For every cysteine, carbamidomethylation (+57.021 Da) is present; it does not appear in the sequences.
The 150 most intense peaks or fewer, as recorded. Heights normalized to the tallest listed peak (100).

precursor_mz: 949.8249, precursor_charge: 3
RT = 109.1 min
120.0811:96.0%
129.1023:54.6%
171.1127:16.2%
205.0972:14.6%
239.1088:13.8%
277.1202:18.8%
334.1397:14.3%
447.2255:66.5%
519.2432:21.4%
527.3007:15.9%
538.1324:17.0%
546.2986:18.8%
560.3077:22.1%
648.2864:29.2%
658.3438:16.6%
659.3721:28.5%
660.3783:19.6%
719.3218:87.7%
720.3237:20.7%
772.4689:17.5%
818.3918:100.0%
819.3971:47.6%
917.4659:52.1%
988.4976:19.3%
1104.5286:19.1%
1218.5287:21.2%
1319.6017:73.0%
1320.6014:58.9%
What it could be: {"LGFEIVIKPMLGMVTDDAVVAENEEK": "99%"}
PTMs: none
Chemical formula: C126H207N29O41S2
Calculated monoisotopic mass: 2846.4446 Da
Error: +2.9 ppm
Explained intensity: 88%
Cleavages seen: 12 of 25
Species: Solanum lycopersicum
Annotated peaks: 120.08 (imm. F), 129.10 (y1-H2O), 171.11 (b2), 205.10 (internal GF), 277.12 (internal FE), 334.14 (internal GFE), 447.23 (b4), 519.24 (y4), 560.31 (b5), 648.29 (y5), 659.37 (b6), 660.38 (b6 isotope), 719.32 (y6), 720.32 (y6 isotope), 772.47 (b7), 818.39 (y7), 819.40 (y7 isotope), 917.47 (y8), 988.50 (y9), 1319.60 (y12), 1320.60 (y12 isotope)

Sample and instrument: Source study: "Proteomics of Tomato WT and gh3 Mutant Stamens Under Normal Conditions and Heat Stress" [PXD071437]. Species of origin: Solanum lycopersicum. Conditions of this sample: strain: Micro-Tom; material: stamens from 10 mm floral buds. Enzymatic digestion was performed using trypsin. Acquisition instrument: Q Exactive.